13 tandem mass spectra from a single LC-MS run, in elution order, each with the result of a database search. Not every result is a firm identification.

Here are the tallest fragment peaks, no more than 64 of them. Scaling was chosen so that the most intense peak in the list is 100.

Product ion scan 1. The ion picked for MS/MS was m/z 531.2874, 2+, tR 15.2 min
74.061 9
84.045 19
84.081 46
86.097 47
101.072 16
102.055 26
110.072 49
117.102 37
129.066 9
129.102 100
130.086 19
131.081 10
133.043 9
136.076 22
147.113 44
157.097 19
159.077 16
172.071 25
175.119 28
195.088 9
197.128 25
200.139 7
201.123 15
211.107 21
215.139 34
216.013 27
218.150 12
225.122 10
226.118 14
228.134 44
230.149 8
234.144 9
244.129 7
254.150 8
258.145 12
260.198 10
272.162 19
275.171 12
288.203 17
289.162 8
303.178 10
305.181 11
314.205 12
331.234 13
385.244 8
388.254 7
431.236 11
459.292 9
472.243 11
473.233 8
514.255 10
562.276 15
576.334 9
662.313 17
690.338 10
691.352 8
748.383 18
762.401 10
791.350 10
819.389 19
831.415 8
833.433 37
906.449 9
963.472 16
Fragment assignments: y1 +K at 147.113, y2 +Q at 275.171, y3 +I at 388.254, y4 +A at 459.292, y7 +STD at 762.401, y8 +A at 833.433, b2 +VQ at 228.134, y1-H2O at 129.102, y1-NH3 at 130.086, y2-NH3 at 258.145, y9-H2O 2+ at 472.243, b2-NH3 at 211.107, a2 at 200.139, imm. T at 74.061, imm. Q-NH3 at 84.045, imm. K-NH3 at 84.081, imm. L/I at 86.097, imm. Q at 101.072
Interpretation: VQASTDAIQK isolated at M+1
Confidence: 0.99
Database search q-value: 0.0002
From protein: Exportin-2 central domain-containing protein (QR46_1904, A0A132NVH5)
Observed mass: 1060.560 Da (M+1 peak)
Order not shown by the fragments: V1-Q2, S4-D6

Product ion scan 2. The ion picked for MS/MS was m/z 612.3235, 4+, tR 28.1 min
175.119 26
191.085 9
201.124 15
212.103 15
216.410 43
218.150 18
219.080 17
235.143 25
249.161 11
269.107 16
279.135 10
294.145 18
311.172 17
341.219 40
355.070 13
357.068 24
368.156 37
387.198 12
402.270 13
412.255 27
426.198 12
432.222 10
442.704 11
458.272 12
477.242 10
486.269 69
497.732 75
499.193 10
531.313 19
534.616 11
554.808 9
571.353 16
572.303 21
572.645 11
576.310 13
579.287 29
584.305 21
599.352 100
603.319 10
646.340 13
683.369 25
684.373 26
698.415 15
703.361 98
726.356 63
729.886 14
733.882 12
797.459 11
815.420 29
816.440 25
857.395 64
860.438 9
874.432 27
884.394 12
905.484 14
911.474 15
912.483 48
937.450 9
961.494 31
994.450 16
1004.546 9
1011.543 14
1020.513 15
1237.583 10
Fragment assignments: y2 +AK at 218.150, y4 +AL at 402.270, y5 +E at 531.313, y6 +D at 646.340, y7 +G at 703.361, y8 +I at 816.440, y11 +EEY at 1237.583, y16 2+ at 874.432, b3 +RET at 387.198, b4 +V at 486.269, b5 +L at 599.352, b6 +V at 698.415, b13 2+ at 733.882, b14 2+ +Y at 815.420, y2-NH3 at 201.124, y9-H2O at 961.494, a4 at 458.272, a5 at 571.353
Interpretation: RETVLVGSTHKEEYIGDEALAK isolated at M+1
Confidence: 0.99
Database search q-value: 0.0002
From protein: Actin related protein (QR46_2537, A0A132NTQ8)
Observed mass: 2445.265 Da (M+1 peak)
Order not shown by the fragments: R1-T3, G7-K11, A19-L20, A21-K22

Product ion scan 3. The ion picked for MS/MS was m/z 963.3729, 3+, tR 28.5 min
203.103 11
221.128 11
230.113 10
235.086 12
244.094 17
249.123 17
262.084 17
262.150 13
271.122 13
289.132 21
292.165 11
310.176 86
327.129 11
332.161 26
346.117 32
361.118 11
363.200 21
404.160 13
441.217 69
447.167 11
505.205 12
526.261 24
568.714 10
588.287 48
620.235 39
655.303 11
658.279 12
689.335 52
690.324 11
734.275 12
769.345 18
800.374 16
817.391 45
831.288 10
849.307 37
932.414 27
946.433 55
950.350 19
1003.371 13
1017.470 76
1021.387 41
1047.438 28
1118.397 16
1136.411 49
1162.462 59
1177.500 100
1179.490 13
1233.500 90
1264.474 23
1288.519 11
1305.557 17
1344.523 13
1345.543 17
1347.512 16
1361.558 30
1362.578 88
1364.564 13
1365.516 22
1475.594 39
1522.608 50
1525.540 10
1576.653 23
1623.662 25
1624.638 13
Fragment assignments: y2 +YK at 310.176, y3 +M at 441.217, y4 +F at 588.287, y5 +T at 689.335, y6 +Q at 817.391, y7 +E at 946.433, y8 +A at 1017.470, y9 +C[+57.0215] at 1177.500, y10 +Q at 1305.557, y11 +G at 1362.578, y12 +C[+57.0215] at 1522.608, y13 +T at 1623.662, b2 +C[+57.0215]K at 289.132, b3 +D at 404.160, b4 +T at 505.205, b5 +D at 620.235, b7 +GG at 734.275, b8 +D at 849.307, b9 +T at 950.350, b10 +A at 1021.387, b11 +D at 1136.411, b11 2+ at 568.714, b12 +Q at 1264.474, b13 +T at 1365.516, b14 +C[+57.0215] at 1525.540, y2-H2O at 292.165, y6-NH3 at 800.374, y10-NH3 at 1288.519, y11-NH3 at 1345.543, y22-H2O 2+ at 1233.500, b2-H2O at 271.122, b8-H2O at 831.288, b10-H2O at 1003.371, b11-H2O at 1118.397, b13-H2O at 1347.512, internal-TF-CO at 221.128, internal-QT at 230.113, internal-DQ at 244.094, internal-TF at 249.123, internal-TC[+57.0215] at 262.084, internal-C[+57.0215]GQ at 346.117, internal-C[+57.0215]AE at 361.118, internal-QTC[+57.0215]G at 447.167
Interpretation: C[+57.0215]KDTDGGDTADQTC[+57.0215]GQC[+57.0215]AEQTFMYK isolated at M+1
Confidence: 0.90
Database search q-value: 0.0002
Observed mass: 2887.097 Da (M+1 peak)
Order not shown by the fragments: C1-K2, Y24-K25

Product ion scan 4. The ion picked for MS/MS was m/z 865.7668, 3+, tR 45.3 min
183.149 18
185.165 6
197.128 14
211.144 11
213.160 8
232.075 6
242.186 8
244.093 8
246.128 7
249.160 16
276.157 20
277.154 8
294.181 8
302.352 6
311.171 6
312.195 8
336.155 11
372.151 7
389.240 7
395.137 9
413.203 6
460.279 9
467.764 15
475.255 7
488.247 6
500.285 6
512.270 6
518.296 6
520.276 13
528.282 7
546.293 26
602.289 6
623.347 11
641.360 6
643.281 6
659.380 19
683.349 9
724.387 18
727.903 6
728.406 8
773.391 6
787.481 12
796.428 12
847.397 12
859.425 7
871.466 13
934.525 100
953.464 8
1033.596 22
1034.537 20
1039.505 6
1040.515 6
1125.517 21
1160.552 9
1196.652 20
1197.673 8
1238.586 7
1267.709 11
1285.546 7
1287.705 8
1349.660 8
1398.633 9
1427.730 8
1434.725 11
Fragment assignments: y2 +KE at 276.157, y3 +L at 389.240, y4 +A at 460.279, y5 +Y at 623.347, y6 +T at 724.387, y8 +PI at 934.525, y8 2+ at 467.764, y9 +V at 1033.596, y10 +Y at 1196.652, y11 +A at 1267.709, y12 +C[+57.0215] at 1427.730, b2 +IY at 277.154, b4 +KD at 520.276, b5 +Y at 683.349, b6 +I at 796.428, b8 +NE at 1039.505, b11 +QC[+57.0215]A at 1398.633, a2 at 249.160, precursor-H2O 3+ at 859.425, internal-PI-CO at 183.149, internal-VP at 197.128, internal-PI at 211.144, internal-C[+57.0215]A at 232.075, internal-LK at 242.186, internal-NE at 244.093, internal-PIT-H2O at 294.181, internal-PIT at 312.195, internal-TYA at 336.155, internal-NEQ at 372.151, internal-C[+57.0215]AY at 395.137, internal-PITY at 475.255, internal-PITYA at 546.293, internal-PITYAL at 659.380, b8 isotope at 1040.515
Interpretation: IYKDYINEQC[+57.0215]AYVPITYALKE isolated at M+1
Confidence: 0.99
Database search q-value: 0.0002
Observed mass: 2594.279 Da (M+1 peak)
Order not shown by the fragments: I1-Y2, K3-D4, N7-E8, P14-I15, K20-E21

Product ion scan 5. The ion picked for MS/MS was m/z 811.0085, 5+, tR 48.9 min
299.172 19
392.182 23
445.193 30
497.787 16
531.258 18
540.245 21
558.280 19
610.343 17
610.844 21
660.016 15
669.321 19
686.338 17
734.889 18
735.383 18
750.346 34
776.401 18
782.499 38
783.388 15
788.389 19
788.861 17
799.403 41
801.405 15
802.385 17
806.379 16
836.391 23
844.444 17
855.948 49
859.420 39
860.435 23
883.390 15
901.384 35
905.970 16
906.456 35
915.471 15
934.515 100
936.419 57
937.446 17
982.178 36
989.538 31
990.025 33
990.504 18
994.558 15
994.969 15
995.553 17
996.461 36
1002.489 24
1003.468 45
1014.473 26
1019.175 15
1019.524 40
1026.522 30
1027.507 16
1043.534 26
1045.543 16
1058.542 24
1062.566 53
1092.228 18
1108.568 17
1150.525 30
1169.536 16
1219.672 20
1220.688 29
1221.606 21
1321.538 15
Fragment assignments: y6 at 776.401, y12 2+ at 734.889, y13 2+ +E at 799.403, y14 2+ +I at 855.948, y17 2+ +PAV at 989.538, y17 3+ at 660.016, y26 3+ at 982.178, y33 3+ at 1221.606, b20-H2O 2+ at 1027.507
Interpretation: TTALTAGC[+57.0215]TVEPVSHIC[+57.0215]SVSPAVIENNTLHLTSHLYR isolated at M+2
Confidence: 0.60
Observed mass: 4050.006 Da (M+2 peak)

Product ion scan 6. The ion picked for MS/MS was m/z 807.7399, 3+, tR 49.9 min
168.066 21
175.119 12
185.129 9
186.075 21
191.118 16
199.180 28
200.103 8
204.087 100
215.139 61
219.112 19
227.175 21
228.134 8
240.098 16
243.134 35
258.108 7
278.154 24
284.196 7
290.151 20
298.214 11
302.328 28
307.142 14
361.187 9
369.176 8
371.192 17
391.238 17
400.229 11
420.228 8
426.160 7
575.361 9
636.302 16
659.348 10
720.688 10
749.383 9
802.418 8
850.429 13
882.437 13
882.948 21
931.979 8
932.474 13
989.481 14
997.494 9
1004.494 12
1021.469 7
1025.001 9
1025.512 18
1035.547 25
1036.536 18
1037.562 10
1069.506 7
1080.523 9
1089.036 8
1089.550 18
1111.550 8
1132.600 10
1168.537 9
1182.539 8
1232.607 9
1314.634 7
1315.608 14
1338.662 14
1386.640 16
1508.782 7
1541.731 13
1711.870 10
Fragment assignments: y2 +MK at 278.154, y3 +L at 391.238, y5 +AL at 575.361, y9 at 1132.600, y13 2+ at 802.418, y14 2+ +C[+57.0215] at 882.437, y15 2+ +V at 931.979, y16 2+ +D at 989.481, y17 2+ +A at 1025.001, y18 2+ +Q at 1089.036, b2 +IE at 243.134, b3 +Q at 371.192, y18-NH3 2+ at 1080.523, a2 at 215.139, internal-ALL at 298.214, y15 2+ isotope at 932.474, y17 2+ isotope at 1025.512
Interpretation: IEQADVC[+57.0215]TEQLKQWDALLMK isolated at M+2
Confidence: 0.99
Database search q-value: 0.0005
From protein: ESCRT-II complex subunit VPS25 (QR46_3506, A0A132NQV9)
Observed mass: 2420.198 Da (M+2 peak)
Order not shown by the fragments: I1-E2, T8-L11, K12-D15, A16-L17, M19-K20

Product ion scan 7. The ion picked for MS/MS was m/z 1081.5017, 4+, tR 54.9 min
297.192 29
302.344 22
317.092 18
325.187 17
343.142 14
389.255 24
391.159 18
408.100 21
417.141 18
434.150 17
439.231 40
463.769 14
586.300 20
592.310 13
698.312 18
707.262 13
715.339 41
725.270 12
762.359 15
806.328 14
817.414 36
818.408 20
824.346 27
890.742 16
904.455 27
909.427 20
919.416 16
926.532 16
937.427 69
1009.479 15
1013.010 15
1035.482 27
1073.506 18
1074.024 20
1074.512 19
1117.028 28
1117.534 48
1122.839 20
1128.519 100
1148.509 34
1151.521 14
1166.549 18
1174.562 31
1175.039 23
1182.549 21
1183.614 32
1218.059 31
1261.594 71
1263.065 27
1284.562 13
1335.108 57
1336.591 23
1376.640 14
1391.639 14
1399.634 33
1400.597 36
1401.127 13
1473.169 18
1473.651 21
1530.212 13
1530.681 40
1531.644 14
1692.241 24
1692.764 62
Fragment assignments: y7 at 817.414, y8 +S at 904.455, y9 +M at 1035.482, y10 +F at 1182.549, y17 2+ at 1009.479, y19 2+ +GA at 1073.506, y20 2+ +S at 1117.028, y21 2+ +D at 1174.562, y22 2+ +S at 1218.059, y24 2+ +FS at 1335.108, y25 2+ +E at 1399.634, y26 2+ +F at 1473.169, y27 2+ +N[+0.9840] at 1530.681, y31 2+ at 1692.764, y32 3+ +L at 1166.549, b7 at 824.346, b8 +L at 937.427, b11 +PGG at 1148.509, b12 +I at 1261.594, b13 +N[+0.9840] at 1376.640, b7-H2O at 806.328, b8-H2O at 919.416, a8 at 909.427, internal-LPGG at 325.187, internal-SC[+57.0215]C[+57.0215] at 408.100, internal-C[+57.0215]C[+57.0215]L at 434.150, y20 2+ isotope at 1117.534
Interpretation: LVGFSC[+57.0215]C[+57.0215]LPGGIN[+0.9840]FEFSSDSGALTRPC[+57.0215]AHFMSPSMLQNK isolated at M+2
Confidence: 0.80
Runners-up: LVGFSC[+57.0215]C[+57.0215]LPGGINFEFSSDSGALTRPC[+57.0215]AHFMSPSMLQNK isolated at M+3 - 0.10
The extra dalton could be deamidation or an isotope peak.
From protein: Kinase/ SCY1 / Serine/threonine-protein kinase (QR46_0399, A0A132NZP3)
Observed mass: 4321.978 Da (M+2 peak)

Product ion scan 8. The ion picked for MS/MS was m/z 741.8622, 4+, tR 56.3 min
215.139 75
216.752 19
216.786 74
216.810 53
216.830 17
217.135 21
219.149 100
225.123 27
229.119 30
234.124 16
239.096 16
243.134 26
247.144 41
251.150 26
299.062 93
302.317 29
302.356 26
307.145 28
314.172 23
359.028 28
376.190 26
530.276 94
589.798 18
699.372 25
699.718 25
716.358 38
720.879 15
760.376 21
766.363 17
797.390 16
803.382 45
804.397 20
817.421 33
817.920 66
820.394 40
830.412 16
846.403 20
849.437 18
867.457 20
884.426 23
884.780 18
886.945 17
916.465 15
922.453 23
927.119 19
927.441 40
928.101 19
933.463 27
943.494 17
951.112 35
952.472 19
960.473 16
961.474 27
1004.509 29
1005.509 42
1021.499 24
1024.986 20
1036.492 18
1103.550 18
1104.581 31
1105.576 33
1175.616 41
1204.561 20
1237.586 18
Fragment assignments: y8 2+ at 530.276, y12 2+ at 766.363, y13 2+ +K at 830.412, y14 2+ +L at 886.945, y15 2+ +M[+15.9949] at 960.473, y16 2+ +E at 1024.986, y19 2+ +MEV at 1204.561, y19 3+ at 803.382, y20 3+ +E at 846.403, y22 3+ +EL at 927.119, b3 +IAE at 314.172
Interpretation: IAELEMEVEM[+15.9949]LKEDLDLREEEVER isolated at M+1
Confidence: 0.75
Runners-up: IAELEM[+15.9949]EVEMLKEDLDLREEEVER isolated at M+1 - 0.15
The peaks do not settle the modification site.
From protein: Chromosome segregation protein SMC/ coiled-coil protein (QR46_4594, A0A132NMY2)
Observed mass: 2963.420 Da (M+1 peak)

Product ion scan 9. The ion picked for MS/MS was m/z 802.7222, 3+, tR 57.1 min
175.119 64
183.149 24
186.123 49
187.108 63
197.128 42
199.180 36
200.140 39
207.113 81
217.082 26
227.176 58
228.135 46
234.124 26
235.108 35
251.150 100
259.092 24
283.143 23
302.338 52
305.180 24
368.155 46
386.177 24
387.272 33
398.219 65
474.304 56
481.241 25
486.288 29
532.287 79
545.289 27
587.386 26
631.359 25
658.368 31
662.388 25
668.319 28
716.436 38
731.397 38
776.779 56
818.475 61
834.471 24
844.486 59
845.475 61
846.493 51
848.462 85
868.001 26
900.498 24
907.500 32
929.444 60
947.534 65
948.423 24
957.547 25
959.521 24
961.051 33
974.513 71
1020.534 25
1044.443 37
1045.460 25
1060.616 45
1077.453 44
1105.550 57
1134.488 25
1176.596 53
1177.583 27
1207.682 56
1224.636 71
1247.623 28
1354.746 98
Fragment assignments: y1 +R at 175.119, y3 +VL at 387.272, y4 +S at 474.304, y5 +I at 587.386, y6 +E at 716.436, y7 +E at 845.475, y8 +E at 974.513, y9 +M at 1105.550, y10 +A at 1176.596, y11 +A at 1247.623, b9 at 1044.443, b3-H2O at 368.155, b4-H2O at 481.241
Interpretation: EQQIGETEELAAMEEEISVLR isolated at M+2
Confidence: 0.90
Runners-up: EQQLGETEELAAMEEEISVLR isolated at M+2 - 0.10
The sequence fits with Ile and with Leu.
Observed mass: 2405.145 Da (M+2 peak)
Order not shown by the fragments: E1-E9, V19-L20

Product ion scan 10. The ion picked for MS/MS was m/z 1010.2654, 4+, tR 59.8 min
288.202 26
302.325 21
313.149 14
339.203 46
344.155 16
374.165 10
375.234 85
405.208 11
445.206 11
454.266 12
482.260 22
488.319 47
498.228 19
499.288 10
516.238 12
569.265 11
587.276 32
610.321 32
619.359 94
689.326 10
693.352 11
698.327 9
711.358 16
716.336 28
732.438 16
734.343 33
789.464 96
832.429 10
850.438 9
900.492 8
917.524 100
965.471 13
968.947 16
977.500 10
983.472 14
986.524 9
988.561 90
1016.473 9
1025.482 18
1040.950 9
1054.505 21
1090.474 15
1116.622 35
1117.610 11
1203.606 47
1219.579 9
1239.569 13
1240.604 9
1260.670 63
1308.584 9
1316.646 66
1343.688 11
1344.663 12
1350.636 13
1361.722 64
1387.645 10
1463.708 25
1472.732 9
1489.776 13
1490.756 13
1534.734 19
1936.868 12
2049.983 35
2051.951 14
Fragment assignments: y2 +IR at 288.202, y3 +S at 375.234, y4 +L at 488.319, y5 +M at 619.359, y6 +I at 732.438, y7 +G at 789.464, y8 +Q at 917.524, y9 +A at 988.561, y10 +Q at 1116.622, y12 +GS at 1260.670, y13 +T at 1361.722, y14 +Q at 1489.776, b6 at 516.238, b7 +A at 587.276, b8 +F at 734.343, b18 2+ at 968.947, b19 +I at 2049.983, b19 2+ at 1025.482, y8-NH3 at 900.492, y13-H2O at 1343.688, y14-NH3 at 1472.732, b4-H2O at 313.149, b6-H2O at 498.228, b7-H2O at 569.265, b8-H2O at 716.336, b19-H2O 2+ at 1016.473, internal-PLQ at 339.203, internal-SGQA at 344.155, internal-TSGQ at 374.165
Interpretation: AATSGQAFPQC[+57.0215]VFSHYALIP[+15.9949]SSPLQTGSQAQGIMLSIR isolated at M+2
Confidence: 0.45
Runners-up: AATSGQAFPQC[+57.0215]VFSHYALIPSSP[+15.9949]LQTGSQAQGIMLSIR isolated at M+2 - 0.45
The peaks do not settle the modification site.
Observed mass: 4037.032 Da (M+2 peak)

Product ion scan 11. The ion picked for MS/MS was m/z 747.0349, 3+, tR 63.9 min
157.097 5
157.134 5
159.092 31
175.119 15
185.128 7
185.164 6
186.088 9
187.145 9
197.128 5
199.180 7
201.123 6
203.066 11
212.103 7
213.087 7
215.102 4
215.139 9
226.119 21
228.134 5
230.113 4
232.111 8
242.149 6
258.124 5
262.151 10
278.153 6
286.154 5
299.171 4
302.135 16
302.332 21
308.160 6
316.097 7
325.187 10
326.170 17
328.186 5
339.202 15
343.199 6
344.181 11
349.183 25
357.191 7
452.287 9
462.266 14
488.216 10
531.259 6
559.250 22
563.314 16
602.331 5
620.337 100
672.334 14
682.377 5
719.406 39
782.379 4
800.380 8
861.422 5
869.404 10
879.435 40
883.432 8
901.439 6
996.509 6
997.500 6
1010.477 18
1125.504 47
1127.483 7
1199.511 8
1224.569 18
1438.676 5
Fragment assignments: y1 +R at 175.119, y2 +S at 262.151, y3 +S at 349.183, y4 +L at 462.266, y5 +T at 563.314, y6 +G at 620.337, y7 +V at 719.406, y8 +C[+57.0215] at 879.435, y9 +M at 1010.477, y10 +D at 1125.504, y11 +V at 1224.569, b2 +SD at 203.066, b3 +V at 302.135, b4 +W at 488.216, b5 +A at 559.250, b6 +L at 672.334, b9 +GAT at 901.439, y6-H2O at 602.331, y8-H2O at 861.422, b8-H2O at 782.379, b9-H2O at 883.432, b10-H2O at 996.509, a5 at 531.259, internal-VG at 157.097, internal-AL-CO at 157.134, internal-AL at 185.128, internal-TL-CO at 187.145, internal-TL-H2O at 197.128, internal-LS at 201.123, internal-GAT-H2O at 212.103, internal-DV at 215.102, internal-TL at 215.139, internal-GAT at 230.113, internal-ALG at 242.149, internal-WA at 258.124, internal-VW at 286.154, internal-LVD at 328.186, internal-LGAT at 343.199, internal-VWA at 357.191, imm. W at 159.092
Interpretation: SDVWALGATLVDMC[+57.0215]VGTLSSR isolated at M+1
Confidence: 0.99
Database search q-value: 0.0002
Observed mass: 2238.083 Da (M+1 peak)
Order not shown by the fragments: S1-D2, G7-T9

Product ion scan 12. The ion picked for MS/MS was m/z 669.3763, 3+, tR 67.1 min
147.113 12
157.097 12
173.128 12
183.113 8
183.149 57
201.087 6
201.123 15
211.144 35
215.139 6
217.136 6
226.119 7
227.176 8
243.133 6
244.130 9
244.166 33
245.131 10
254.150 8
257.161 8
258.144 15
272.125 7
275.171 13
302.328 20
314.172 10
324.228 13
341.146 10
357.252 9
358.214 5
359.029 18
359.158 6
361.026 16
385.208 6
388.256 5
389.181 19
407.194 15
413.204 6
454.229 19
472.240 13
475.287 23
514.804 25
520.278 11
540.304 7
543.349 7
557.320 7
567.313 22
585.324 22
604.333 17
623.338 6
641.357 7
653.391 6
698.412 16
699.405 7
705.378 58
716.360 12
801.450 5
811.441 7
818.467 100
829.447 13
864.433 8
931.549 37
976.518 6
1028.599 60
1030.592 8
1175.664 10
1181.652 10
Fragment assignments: y1 +K at 147.113, y2 +Q at 275.171, y3 +L at 388.256, y4 +S at 475.287, y5 +E at 604.333, y6 +T at 705.378, y7 +I at 818.467, y8 +I at 931.549, y9 +P at 1028.599, y9 2+ at 514.804, y10 +F at 1175.664, b2 +LS at 201.123, b5 +AAE at 472.240, b6 +L at 585.324, b7 +L at 698.412, b8 +M at 829.447, b9 +F at 976.518, y2-H2O at 257.161, y2-NH3 at 258.144, b2-H2O at 183.113, b3-H2O at 254.150, b5-H2O at 454.229, b6-H2O at 567.313, b8-H2O at 811.441, a2 at 173.128, a3 at 244.166, a8 at 801.450, internal-PI-CO at 183.149, internal-AE at 201.087, internal-PI at 211.144, internal-IT at 215.139, internal-LM-CO at 217.136, internal-LL at 227.176, internal-EL at 243.133, internal-LM at 245.131, internal-AAE at 272.125, internal-AEL at 314.172, internal-PII at 324.228, internal-LLM at 358.214, internal-SAAE at 359.158, internal-AAEL at 385.208
Interpretation: LSAAELLMFPIITESLQK isolated at M+2
Confidence: 0.99
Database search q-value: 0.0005
Observed mass: 2005.107 Da (M+2 peak)
Order not shown by the fragments: L1-S2, A3-E5

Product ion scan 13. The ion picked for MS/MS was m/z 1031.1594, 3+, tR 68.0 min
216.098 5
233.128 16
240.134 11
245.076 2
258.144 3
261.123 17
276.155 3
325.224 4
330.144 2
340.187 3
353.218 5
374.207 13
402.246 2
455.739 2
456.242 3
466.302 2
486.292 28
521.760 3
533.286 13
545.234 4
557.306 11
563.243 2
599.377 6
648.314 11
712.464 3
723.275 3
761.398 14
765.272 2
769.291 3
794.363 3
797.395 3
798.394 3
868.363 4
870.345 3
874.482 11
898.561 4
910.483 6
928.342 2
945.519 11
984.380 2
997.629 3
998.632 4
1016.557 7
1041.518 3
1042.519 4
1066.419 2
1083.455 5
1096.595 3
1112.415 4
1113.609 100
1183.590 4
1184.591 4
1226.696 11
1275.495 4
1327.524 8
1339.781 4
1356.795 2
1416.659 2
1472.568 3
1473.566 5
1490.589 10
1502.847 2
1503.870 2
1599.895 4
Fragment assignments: y3 +NLR at 402.246, y4 +M at 533.286, y5 +D at 648.314, y6 +L at 761.398, y7 +L at 874.482, y8 +A at 945.519, y9 +A at 1016.557, y10 +P at 1113.609, y10 2+ at 557.306, y11 +L at 1226.696, y12 +L at 1339.781, y13 +Y at 1502.847, y14 +P at 1599.895, b2 +TN at 216.098, b5 +PSY at 563.243, b6 +C[+57.0215] at 723.275, b7 +F at 870.345, b8 +N at 984.380, b9 +V at 1083.455, b11 +ED at 1327.524, b12 +Y at 1490.589, b5-H2O at 545.234, b12-H2O at 1472.568, b12-NH3 at 1473.566, internal-YP-CO at 233.128, internal-PAA at 240.134, internal-ED at 245.076, internal-YP at 261.123, internal-LPAA at 353.218, internal-PYL at 374.207, internal-PAALL at 466.302
Interpretation: TNPSYC[+57.0215]FNVEDYPYLLPAALLDMNLR isolated at M+2
Confidence: 0.99
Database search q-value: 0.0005
Observed mass: 3090.456 Da (M+2 peak)
Order not shown by the fragments: T1-N2, P3-Y5, E10-D11, N24-R26

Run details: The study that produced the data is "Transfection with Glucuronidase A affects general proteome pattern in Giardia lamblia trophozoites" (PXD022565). The analysed material came from Giardia duodenalis assemblage B. Sample details: strain: WBC6; material: trophozoites; genotype: wild type (untransfected); medium: modified TYI-S-33. Proteolysis: trypsin. Recorded with HCD fragmentation (instrument: Q Exactive HF).